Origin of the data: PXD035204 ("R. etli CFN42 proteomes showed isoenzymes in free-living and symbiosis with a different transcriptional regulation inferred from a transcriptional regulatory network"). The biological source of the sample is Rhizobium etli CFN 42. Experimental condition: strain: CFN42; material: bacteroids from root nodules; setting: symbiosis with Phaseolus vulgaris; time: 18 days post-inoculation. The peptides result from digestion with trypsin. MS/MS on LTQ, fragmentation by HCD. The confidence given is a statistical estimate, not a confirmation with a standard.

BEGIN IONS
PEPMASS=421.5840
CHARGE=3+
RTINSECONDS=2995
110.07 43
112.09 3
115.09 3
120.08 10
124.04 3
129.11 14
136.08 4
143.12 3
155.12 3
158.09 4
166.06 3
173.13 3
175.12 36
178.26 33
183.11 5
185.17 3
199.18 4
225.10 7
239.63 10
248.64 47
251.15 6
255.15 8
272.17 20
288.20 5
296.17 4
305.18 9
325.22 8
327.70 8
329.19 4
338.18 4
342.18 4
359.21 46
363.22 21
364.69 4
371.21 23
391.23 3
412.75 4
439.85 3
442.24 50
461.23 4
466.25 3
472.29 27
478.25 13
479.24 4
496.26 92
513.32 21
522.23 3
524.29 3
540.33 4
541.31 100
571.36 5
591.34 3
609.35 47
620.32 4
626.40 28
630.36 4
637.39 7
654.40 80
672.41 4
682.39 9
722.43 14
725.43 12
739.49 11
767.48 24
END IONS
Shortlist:
  RVDAVIIHSPR (99%)
Calculated mass: 1261.7255 Da
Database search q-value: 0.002
Peak annotations: 541.31: b5 | 496.26: y4 | 654.40: b6 | 442.24: b4 | 609.35: y5 | 248.64: y4²⁺ | 359.21: y3 | 110.07: imm. H | 175.12: y1 | 626.40: a6 | 767.48: b7 | 371.21: b3 | 513.32: a5 | 272.17: y2 | 722.43: y6 | 478.25: y4-H2O | 739.49: a7 | 239.63: y4-H2O²⁺ | 305.18: y5²⁺ | 255.15: y2-NH3 | 327.70: b6²⁺ | 225.10: internal HS | 251.15: internal IH | 158.09: y1-NH3 | 296.17: y5-H2O²⁺ | 342.18: y3-NH3 | 338.18: internal IHS | 479.24: y4-NH3 | 524.29: b5-NH3 | 591.34: y5-H2O | 112.09: imm. R-NH3